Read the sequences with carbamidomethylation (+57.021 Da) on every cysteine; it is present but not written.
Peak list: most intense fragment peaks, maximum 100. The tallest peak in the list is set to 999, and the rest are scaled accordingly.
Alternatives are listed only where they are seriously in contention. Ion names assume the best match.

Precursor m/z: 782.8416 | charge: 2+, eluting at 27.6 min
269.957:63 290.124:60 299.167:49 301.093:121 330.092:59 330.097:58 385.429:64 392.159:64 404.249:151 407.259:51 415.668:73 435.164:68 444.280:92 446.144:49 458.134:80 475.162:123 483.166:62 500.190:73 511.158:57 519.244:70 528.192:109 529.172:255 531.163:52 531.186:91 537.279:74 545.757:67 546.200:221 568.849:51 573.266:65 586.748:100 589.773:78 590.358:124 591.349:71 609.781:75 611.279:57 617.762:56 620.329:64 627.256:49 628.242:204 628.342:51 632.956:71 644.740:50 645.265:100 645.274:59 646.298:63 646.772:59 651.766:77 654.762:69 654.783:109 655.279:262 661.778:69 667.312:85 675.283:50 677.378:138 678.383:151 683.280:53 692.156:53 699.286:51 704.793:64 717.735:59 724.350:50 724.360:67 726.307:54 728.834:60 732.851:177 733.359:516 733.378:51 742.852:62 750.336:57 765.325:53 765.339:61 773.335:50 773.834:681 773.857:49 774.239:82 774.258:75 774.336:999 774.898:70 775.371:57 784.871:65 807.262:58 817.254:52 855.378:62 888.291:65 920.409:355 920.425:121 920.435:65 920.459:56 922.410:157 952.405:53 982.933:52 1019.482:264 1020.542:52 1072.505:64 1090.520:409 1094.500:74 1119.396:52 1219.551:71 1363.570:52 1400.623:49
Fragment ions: 404.249 (y4), 458.134 (b4-NH3), 475.162 (b4), 528.192 (b5-H2O), 529.172 (b5-NH3), 545.757 (y10++), 546.200 (b5), 590.358 (y6), 627.256 (b6-H2O), 628.242 (b6-NH3), 645.265 (b6), 677.378 (y7), 773.834 (precursor-H2O++), 774.336 (precursor-NH3++), 888.291 (b7), 920.409 (y8), 1019.482 (y9), 1072.505 (y10-H2O), 1090.520 (y10), 1219.551 (y11)
Sequences that fit:
- QGCEAVY(ph)SSVSGLK - 99%
Mods: phosphorylation on Y7 | Elemental formula: C62H102N17O26PS | Mass error: +3.0 ppm | Intensity explained: 43% | Protein match: Zinc finger protein 512 (ZNF512, Q96ME7) | Protein positions: 411-424 | Organism: Homo sapiens | Neutral mass: 1563.669 Da | Order not shown by the fragments: Q1-C3, S9-V10, S11-K14

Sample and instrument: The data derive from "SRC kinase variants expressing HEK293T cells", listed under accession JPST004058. Derived from Homo sapiens. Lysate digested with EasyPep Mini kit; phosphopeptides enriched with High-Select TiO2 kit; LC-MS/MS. Sample conditions: strain: HEK293T; material: cell lysate; extract: TiO2 phosphopeptide enrichment. Digestion enzyme: trypsin.